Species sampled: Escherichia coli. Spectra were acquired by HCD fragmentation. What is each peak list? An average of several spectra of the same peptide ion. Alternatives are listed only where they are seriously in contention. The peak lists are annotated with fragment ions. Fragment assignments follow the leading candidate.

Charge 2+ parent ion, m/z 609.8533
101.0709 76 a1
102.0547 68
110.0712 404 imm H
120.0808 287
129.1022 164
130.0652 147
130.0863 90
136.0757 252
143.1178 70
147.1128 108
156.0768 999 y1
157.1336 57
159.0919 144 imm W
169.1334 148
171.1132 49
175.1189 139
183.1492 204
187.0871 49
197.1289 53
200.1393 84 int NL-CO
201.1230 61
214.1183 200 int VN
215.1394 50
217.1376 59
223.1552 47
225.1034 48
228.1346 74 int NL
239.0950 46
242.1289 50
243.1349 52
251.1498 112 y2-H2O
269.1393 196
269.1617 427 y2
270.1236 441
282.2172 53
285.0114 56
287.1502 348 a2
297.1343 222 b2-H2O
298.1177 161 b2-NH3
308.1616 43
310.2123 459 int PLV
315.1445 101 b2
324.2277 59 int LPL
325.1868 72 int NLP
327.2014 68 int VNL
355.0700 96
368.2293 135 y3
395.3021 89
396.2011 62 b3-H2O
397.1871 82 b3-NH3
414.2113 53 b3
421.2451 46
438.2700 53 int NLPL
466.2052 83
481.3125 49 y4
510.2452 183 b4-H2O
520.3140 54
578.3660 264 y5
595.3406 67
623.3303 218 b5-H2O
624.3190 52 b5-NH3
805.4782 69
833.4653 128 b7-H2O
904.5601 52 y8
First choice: QWVNLPLVLH [high]
Molecular formula: C59H91N15O13; Calculated mass: 1217.6921 Da; Protein: D-tagatose-1,6-bisphosphate aldolase subunit GatY (gatY, P0C8J6)